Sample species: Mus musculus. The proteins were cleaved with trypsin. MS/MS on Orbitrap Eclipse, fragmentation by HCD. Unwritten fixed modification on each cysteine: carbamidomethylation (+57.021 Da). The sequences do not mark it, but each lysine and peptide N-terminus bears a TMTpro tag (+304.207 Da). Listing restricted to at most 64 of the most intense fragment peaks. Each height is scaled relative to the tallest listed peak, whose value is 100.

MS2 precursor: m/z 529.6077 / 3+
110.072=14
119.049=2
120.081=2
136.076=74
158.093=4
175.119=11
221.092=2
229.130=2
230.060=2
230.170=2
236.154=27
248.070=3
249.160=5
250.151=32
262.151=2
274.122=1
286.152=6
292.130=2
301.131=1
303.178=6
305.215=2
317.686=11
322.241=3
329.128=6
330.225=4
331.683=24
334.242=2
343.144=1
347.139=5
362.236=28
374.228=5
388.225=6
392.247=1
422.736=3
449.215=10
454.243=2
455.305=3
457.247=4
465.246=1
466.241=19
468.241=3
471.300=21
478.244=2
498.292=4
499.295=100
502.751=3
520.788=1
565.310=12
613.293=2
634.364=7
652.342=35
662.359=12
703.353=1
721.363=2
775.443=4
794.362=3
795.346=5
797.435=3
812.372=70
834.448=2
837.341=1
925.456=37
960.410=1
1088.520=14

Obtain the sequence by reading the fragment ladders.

Precursor m/z 529.6077 at 3+ works out to 1585.801 Da neutral mass.

y series from the C-terminal end, starting value H2O + H+ (19.018):
y1 175.119: +156.101 = R
y(n) 303.178: +128.059 = possibly Q, or A + G (order not shown)
y(n) 466.241: +163.063 = Y
y(n) 565.310: +99.069 = V
y(n) 652.342: +87.032 = S
y(n) 812.372: +160.030 = C(+57.02)
y(n) 925.456: +113.084 = L/I
y(n) 1088.520: +163.064 = Y
What is left from the last y ion to MH+: 498.29 = possibly G + H, after taking off the terminal +304.21 (order not shown)

Starting from a proton (1.007), the b series reads from the N-terminus:
b1 362.236: +361.229 = G with the terminal +304.21
b2 499.295: +137.059 = H
b3 662.359: +163.064 = Y
b4 775.443: +113.084 = L/I

So far the sequence reads GHYLCSVY{128.059}R, with masses in place of the unread parts. Read L as L or I.

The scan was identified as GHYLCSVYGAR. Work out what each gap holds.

GA weighs 128.059, for the gap of 128.059.
Its calculated mass is 1585.800 Da, and the precursor gives 1585.801.

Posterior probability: 99%
Matched peaks: 175.119 [y1] | 303.178 [y3] | 466.241 [y4] | 565.310 [y5] | 652.342 [y6] | 812.372 [y7] | 925.456 [y8] | 1088.520 [y9] | 613.293 [y10 2+] | 362.236 [b1] | 499.295 [b2] | 250.151 [b2 2+] | 662.359 [b3] | 331.683 [b3 2+] | 775.443 [b4] | 388.225 [b4 2+] | 468.241 [b5 2+] | 158.093 [y1-NH3] | 229.130 [y2-NH3] | 286.152 [y3-NH3] | 449.215 [y4-NH3] | 794.362 [y7-H2O] | 795.346 [y7-NH3] | 502.751 [b6-H2O 2+] | 334.242 [a1] | 471.300 [a2] | 634.364 [a3] | 221.092 [int. YG] | 230.060 [int. CS-H2O] | 248.070 [int. CS] | 274.122 [int. LC] | 292.130 [int. YGA] | 301.131 [int. HY] | 329.128 [int. CSV-H2O] | 347.139 [int. CSV] | 110.072 [imm H] | 136.076 [imm Y] | 305.215 [tag ion]